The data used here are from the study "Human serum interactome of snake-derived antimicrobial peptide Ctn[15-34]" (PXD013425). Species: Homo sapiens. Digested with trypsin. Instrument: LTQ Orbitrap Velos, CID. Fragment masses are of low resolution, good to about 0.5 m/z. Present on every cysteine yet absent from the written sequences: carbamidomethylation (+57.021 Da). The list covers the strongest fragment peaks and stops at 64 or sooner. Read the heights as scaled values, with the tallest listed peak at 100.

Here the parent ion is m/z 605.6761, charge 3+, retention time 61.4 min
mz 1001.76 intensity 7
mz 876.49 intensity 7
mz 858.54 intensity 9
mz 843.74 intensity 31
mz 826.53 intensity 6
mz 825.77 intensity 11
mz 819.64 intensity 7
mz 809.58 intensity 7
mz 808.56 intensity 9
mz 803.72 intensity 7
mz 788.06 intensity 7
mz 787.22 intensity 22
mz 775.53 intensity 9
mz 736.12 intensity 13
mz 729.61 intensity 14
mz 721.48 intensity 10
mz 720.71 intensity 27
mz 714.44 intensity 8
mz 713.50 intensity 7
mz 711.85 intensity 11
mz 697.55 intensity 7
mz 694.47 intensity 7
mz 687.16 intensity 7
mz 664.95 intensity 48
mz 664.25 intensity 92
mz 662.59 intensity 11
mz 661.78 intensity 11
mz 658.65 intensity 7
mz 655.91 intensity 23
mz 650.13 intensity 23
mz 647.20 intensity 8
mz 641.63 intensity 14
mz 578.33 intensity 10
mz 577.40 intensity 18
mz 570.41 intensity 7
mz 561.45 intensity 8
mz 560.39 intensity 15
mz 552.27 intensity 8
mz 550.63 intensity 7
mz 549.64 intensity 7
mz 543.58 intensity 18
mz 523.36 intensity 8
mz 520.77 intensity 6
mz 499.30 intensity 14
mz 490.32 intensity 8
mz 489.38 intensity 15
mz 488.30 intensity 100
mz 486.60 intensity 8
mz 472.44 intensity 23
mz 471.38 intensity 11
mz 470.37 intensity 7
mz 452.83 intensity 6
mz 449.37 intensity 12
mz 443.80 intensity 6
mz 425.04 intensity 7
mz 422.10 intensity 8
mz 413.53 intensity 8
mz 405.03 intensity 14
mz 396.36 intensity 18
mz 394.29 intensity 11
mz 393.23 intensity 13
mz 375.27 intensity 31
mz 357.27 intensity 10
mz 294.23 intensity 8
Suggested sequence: KLWAYLTIN[-17.0265]QLLAER
Conf.: favoured
Close rivals: none
Marked peaks: 375.27: y3; 488.30: y4; 729.61: y6; 520.77: y9^2+; 577.40: y10^2+; 694.47: y12^2+; 843.74: y14^2+; 499.30: b4; 662.59: b5; 775.53: b6; 876.49: b7; 664.25: b11^2+; 357.27: y3-H2O; 858.54: b7-H2O; 471.38: y4-NH3 or a4; 489.38: y4 13C